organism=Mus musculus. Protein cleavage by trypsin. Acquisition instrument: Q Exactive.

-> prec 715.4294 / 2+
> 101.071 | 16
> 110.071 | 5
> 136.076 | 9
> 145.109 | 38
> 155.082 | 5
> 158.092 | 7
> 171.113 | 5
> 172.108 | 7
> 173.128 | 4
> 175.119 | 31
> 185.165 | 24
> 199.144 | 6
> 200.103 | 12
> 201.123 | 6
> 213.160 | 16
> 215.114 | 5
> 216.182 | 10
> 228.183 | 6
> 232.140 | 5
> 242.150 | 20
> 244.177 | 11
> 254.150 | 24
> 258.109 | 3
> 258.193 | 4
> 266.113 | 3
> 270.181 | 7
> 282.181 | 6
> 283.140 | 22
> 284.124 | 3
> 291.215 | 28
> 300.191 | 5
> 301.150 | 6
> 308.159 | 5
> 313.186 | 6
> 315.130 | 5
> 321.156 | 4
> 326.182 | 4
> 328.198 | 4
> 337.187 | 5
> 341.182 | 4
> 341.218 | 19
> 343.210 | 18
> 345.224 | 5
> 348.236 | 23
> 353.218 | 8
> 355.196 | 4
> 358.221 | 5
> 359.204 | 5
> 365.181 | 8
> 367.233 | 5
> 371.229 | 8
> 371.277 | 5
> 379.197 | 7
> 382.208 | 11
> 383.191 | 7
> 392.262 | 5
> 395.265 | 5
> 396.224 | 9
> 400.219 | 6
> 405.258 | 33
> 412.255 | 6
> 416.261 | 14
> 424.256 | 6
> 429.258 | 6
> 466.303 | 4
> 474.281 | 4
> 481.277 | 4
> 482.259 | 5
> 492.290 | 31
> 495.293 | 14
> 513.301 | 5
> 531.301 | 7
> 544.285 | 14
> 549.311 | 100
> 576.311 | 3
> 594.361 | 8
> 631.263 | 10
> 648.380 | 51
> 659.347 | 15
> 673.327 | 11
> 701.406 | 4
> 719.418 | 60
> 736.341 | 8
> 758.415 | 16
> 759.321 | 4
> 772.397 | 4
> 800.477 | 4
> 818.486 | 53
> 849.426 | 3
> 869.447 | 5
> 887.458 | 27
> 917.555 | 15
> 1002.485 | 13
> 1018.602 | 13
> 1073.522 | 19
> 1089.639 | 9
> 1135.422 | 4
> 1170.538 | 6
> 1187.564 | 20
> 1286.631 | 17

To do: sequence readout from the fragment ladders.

The precursor at m/z 715.4294 with charge 2+ has a neutral mass of 1428.844 Da.

From a start of water plus a proton (19.018), the y ions read from the C-terminal end:
y1 291.215: +272.197 = K(+144.10)
y2 348.236: +57.021 = G
y3 405.258: +57.022 = G
y4 492.290: +87.032 = S
y5 549.311: +57.021 = G
y6 648.380: +99.069 = V
y7 719.418: +71.038 = A
y8 818.486: +99.068 = V
y9 917.555: +99.069 = V
y10 1018.602: +101.047 = T
y11 1089.639: +71.037 = A
The last y ion falls 340.21 short of MH+, which corresponds to a gap, left open

b ions: N-terminus first, starting mass one proton (1.007):
b2 213.160: +212.153 = a gap consistent with L/I + V
b3 341.218: +128.058 = Q
b4 412.255: +71.037 = A
b5 513.301: +101.046 = T

Sequence with mass gaps: (212.153 Da)QATVVAVGSGGK[iTRAQ4plex].

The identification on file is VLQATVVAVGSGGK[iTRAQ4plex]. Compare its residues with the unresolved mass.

212.153 Da is VL, whose residues add up to 212.152.
The whole peptide comes to 1428.842 Da, against 1428.844 measured.

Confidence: 0.99
Peak assignments:
291.22  y1
348.24  y2
405.26  y3
492.29  y4
549.31  y5
648.38  y6
719.42  y7
818.49  y8
917.56  y9
1018.60  y10
1089.64  y11
213.16  b2
341.22  b3
412.26  b4
513.30  b5
474.28  y4-H2O
531.30  y5-H2O
701.41  y7-H2O
800.48  y8-H2O
495.29  b5-H2O
594.36  b6-H2O
185.17  a2
171.11  internal VA
172.11  internal QA-CO
173.13  internal TV-CO
199.14  internal VV
200.10  internal QA
201.12  internal TV
242.15  internal LQ
270.18  internal VVA
282.18  internal TVV-H2O
283.14  internal QAT-H2O
300.19  internal TVV
301.15  internal QAT
313.19  internal LQA
371.23  internal ATVV
400.22  internal QATV
101.07  imm(Q)
145.11  intact tag